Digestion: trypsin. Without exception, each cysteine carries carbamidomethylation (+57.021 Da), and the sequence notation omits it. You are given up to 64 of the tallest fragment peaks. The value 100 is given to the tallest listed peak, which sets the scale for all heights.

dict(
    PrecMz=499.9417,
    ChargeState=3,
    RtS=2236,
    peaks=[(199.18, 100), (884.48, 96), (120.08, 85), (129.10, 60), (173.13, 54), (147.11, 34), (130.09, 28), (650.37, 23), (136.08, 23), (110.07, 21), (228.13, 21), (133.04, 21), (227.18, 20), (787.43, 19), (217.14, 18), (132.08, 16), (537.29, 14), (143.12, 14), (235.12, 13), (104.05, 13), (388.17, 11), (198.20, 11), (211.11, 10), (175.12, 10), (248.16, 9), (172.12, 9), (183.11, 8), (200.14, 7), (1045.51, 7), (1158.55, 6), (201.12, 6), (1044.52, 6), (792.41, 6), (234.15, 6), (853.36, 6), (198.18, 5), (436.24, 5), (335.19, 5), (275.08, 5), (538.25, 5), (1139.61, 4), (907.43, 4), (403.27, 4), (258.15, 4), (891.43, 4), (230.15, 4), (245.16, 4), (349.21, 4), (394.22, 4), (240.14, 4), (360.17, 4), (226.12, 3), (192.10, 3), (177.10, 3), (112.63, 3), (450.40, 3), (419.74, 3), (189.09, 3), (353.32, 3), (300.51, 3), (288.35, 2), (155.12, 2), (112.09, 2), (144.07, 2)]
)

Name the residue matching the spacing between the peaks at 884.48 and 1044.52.
Gap 160.04: cysteine (C) with carbamidomethylation, residue mass 160.03.

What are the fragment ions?
ion	m/z
y1	147.11
y2	248.16
y3	335.19
y4	436.24
y5	537.29
y6	650.37
y7	787.43
y7++	394.22
y8	884.48
y9	1044.52
y10	1158.55
b2	227.18
y1-H2O	129.10
y1-NH3	130.09
y2-H2O	230.15
a2	199.18
int(TS)	189.09
int(LN-CO)	200.14
int(LN)	228.13
int(PH)	235.12
int(NC)	275.08
int(LNC)	388.17
immonium H	110.07
immonium C(cam)	133.04

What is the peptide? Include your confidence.
IILNCPHLTTSTK [confident]

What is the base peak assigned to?
m/z 199.18 is a2: the first 2 residues (II), charge 1+, minus CO.

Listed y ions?
y1, y2, y3, y4, y5, y6, y7, y8, y9 and y10.

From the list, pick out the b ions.
b2.

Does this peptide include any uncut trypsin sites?
Zero.